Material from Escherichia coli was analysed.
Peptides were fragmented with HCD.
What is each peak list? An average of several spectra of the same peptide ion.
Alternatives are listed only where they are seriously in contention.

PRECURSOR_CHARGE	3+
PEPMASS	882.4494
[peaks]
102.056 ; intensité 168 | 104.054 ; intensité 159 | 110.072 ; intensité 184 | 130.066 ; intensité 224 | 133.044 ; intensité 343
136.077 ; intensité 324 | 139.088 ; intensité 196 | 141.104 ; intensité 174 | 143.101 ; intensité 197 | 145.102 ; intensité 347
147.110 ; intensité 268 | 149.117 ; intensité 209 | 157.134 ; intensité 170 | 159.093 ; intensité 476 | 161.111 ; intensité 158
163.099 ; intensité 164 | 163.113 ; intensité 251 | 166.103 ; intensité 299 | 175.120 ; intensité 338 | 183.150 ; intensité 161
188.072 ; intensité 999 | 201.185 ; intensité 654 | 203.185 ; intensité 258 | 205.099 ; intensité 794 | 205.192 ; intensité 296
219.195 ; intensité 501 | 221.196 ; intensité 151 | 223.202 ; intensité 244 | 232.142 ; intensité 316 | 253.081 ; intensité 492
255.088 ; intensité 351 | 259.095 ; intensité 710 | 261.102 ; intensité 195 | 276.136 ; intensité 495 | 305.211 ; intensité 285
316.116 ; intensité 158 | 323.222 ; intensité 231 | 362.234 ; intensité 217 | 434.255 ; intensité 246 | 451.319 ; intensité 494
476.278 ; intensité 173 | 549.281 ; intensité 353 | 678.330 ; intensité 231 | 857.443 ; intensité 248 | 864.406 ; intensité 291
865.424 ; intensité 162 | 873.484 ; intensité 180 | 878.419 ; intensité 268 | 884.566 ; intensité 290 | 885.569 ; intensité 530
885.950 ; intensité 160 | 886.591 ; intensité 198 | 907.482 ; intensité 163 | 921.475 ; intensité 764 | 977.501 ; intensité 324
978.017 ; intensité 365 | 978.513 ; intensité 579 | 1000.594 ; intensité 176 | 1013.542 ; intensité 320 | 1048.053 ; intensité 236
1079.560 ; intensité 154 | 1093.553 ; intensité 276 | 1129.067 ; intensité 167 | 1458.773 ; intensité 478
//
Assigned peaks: 205.099 y1; 276.136 y2; 434.255 b1; 549.281 b2; 678.330 b3; 864.406 b4; 977.501 b5; 857.443 b12^2+; 885.950 b13^2+; 921.475 b14^2+; 978.017 b15^2+; 1013.542 b16^2+; 1093.553 b17^2+; 1129.067 b18^2+; 102.056 imm E; 133.044 imm C(cam); 159.093 imm W; 305.211 whole tag; 865.424 b4 iso1; 978.513 b15^2+ iso1
Likeliest peptide: (itraq8)-EDEWLPIRPGTDGALAC(cam)AIAW - 99%
Modifications: an iTRAQ 8-plex tag on the N-terminus and carbamidomethylation on C17 | Theoretical neutral mass: 2644.3262 Da | Matched intensity: 35% | Bond coverage: 14 of 20 | Protein: Probable dimethyl sulfoxide reductase chain YnfF (ynfF, P77783)